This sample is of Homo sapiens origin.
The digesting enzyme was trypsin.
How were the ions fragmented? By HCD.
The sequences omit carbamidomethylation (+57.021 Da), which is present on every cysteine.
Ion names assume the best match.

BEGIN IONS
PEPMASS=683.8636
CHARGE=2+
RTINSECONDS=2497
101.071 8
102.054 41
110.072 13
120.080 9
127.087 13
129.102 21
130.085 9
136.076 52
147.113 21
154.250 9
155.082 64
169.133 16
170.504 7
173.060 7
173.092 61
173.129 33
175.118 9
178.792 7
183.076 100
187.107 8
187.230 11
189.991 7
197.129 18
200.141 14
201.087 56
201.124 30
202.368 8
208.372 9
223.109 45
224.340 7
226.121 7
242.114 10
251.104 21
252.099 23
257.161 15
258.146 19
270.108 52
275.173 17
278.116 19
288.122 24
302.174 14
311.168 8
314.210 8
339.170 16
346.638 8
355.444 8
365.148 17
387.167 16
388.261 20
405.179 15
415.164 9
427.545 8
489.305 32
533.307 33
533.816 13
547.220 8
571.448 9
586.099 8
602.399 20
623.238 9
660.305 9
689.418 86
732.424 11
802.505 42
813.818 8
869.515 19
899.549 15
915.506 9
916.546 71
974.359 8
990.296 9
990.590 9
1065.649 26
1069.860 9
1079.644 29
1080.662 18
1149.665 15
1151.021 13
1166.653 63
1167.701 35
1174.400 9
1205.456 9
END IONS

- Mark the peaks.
  101.071 (immonium Q), 102.054 (a1), 129.102 (y1-H2O), 130.085 (y1-NH3), 136.076 (immonium Y), 147.113 (y1), 173.092 (a2), 173.129 (int LS-CO), 183.076 (b2-H2O), 201.087 (b2), 201.124 (int LS), 223.109 (int SY-CO), 251.104 (int SY), 257.161 (y2-H2O), 258.146 (y2-NH3), 270.108 (b3-H2O), 275.173 (y2), 278.116 (int YN), 288.122 (b3), 302.174 (int SLT), 314.210 (int LSL), 365.148 (int SYN), 388.261 (y3), 489.305 (y4), 547.220 (b5-H2O), 660.305 (b6-H2O), 689.418 (y6), 802.505 (y7), 916.546 (y8), 1166.653 (y10)

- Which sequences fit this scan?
  (ac)-SASYNLSLTLQK, very strong